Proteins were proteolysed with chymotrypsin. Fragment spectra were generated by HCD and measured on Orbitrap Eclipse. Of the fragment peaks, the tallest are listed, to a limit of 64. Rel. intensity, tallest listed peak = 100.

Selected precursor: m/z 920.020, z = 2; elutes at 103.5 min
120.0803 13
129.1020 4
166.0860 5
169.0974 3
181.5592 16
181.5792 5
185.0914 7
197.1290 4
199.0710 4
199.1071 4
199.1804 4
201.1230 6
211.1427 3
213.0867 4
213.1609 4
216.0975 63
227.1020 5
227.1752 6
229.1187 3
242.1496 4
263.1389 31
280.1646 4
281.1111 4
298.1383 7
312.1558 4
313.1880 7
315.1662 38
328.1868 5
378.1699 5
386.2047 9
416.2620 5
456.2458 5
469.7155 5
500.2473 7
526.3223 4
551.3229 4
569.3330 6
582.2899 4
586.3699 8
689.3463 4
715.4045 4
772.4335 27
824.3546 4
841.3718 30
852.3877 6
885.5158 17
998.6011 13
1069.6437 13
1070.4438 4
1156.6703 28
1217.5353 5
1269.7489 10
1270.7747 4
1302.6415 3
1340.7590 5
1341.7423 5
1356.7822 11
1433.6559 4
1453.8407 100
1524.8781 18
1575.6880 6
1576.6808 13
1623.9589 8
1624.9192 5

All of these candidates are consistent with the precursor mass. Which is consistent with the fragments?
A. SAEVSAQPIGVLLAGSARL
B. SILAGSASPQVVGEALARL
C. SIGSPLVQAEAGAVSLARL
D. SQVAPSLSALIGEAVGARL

D, i.e. SQVAPSLSALIGEAVGARL. Matches (b and y ions) = 0 for A, 1 for B, 1 for C and 16 for D.

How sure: 99%
Labelled peaks: 169.0974 internal AP; 185.0914 internal PS; 199.0710 b2-NH3; 199.1804 internal LI-CO; 201.1230 internal SL; 216.0975 b2; 227.1752 internal LI; 298.1383 b3-NH3; 315.1662 b3; 386.2047 b4; 416.2620 y4; 456.2458 internal PSLSA; 526.3223 y11-H2O++; 569.3330 internal PSLSAL; 586.3699 y6; 715.4045 y7; 772.4335 y8; 885.5158 y9; 998.6011 y10; 1069.6437 y11; 1156.6703 y12; 1269.7489 y13; 1356.7822 y14; 1453.8407 y15; 1524.8781 y16; 1623.9589 y17